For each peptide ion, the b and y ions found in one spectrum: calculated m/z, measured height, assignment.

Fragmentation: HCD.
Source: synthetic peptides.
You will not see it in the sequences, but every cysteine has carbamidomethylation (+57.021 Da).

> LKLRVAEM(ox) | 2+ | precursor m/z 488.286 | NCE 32
peak(862.48, 18.0) "y7"
peak(810.52, 36.0) "b7"
peak(734.39, 100.0) "y6"
peak(681.48, 18.0) "b6"
peak(621.30, 17.0) "y5"
peak(610.44, 6.0) "b5"
peak(511.37, 9.0) "b4"
peak(465.20, 2.0) "y4"
peak(431.74, 32.0) "y7²⁺"
peak(405.76, 7.0) "b7²⁺"
peak(366.13, 3.0) "y3"
peak(355.27, 4.0) "b3"
peak(295.10, 5.0) "y2"
peak(242.19, 10.0) "b2"
peak(166.05, 42.0) "y1"

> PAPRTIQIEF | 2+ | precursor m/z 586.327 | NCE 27
peak(1074.59, 11.0) "y9"
peak(1006.57, 48.0) "b9"
peak(1003.56, 77.0) "y8"
peak(877.53, 89.0) "b8"
peak(764.44, 97.0) "b7"
peak(636.38, 18.0) "b6"
peak(536.27, 3.0) "y4"
peak(523.30, 2.0) "b5"
peak(503.79, 84.0) "b9²⁺"
peak(502.28, 7.0) "y8²⁺"
peak(439.27, 56.0) "b8²⁺"
peak(422.25, 3.0) "b4"
peak(408.21, 6.0) "y3"
peak(382.72, 100.0) "b7²⁺"
peak(318.70, 2.0) "b6²⁺"
peak(295.13, 15.0) "y2"
peak(169.10, 43.0) "b2"
peak(166.09, 42.0) "y1"

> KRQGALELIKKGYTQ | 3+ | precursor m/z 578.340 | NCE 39
peak(1137.71, 7.3) "b10"
peak(1009.62, 20.8) "b9"
peak(950.57, 7.3) "y8"
peak(896.53, 32.3) "b8"
peak(837.48, 16.7) "y7"
peak(793.97, 2.1) "b14²⁺"
peak(783.45, 78.1) "b7"
peak(743.45, 5.2) "b13²⁺"
peak(724.40, 33.3) "y6"
peak(661.92, 7.3) "b12²⁺"
peak(654.40, 27.1) "b6"
peak(633.41, 3.1) "b11²⁺"
peak(596.30, 32.3) "y5"
peak(541.32, 36.5) "b5"
peak(475.79, 4.2) "y8²⁺"
peak(470.28, 7.3) "b4"
peak(448.77, 21.9) "b8²⁺"
peak(419.25, 4.2) "y7²⁺"
peak(392.23, 25.0) "b7²⁺"
peak(327.71, 13.5) "b6²⁺"
peak(285.20, 9.4) "b2"
peak(271.16, 12.5) "b5²⁺"
peak(248.12, 27.1) "y2"
peak(235.65, 3.1) "b4²⁺"
peak(147.08, 100.0) "y1"